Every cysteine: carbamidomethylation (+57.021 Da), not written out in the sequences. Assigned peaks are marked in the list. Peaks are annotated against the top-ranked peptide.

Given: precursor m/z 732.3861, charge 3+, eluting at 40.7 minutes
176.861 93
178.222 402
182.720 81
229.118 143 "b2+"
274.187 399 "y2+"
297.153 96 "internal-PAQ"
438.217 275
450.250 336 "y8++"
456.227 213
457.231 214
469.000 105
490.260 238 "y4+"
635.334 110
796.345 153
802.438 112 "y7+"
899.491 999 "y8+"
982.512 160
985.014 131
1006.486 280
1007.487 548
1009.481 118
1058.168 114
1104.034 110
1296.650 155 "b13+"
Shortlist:
1. LDSPPEHGPIGPVPAQLTDVR (90%)
Mods: none
Molecular formula: C97H155N27O31
Theoretical neutral mass: 2194.1382 Da
Mass error: -0.8 ppm
Cleavages seen: 5 of 20
Measured neutral mass: 2194.136 Da
Order not shown by the fragments: L1-D2, S3-V13, A15-L17, T18-D19, V20-R21

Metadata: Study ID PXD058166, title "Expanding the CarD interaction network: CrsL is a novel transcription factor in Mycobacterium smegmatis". Sample species: Mycolicibacterium smegmatis. The peptides result from digestion with trypsin. The peptide ions were fragmented by HCD; the mass spectrometer was Orbitrap Fusion Lumos.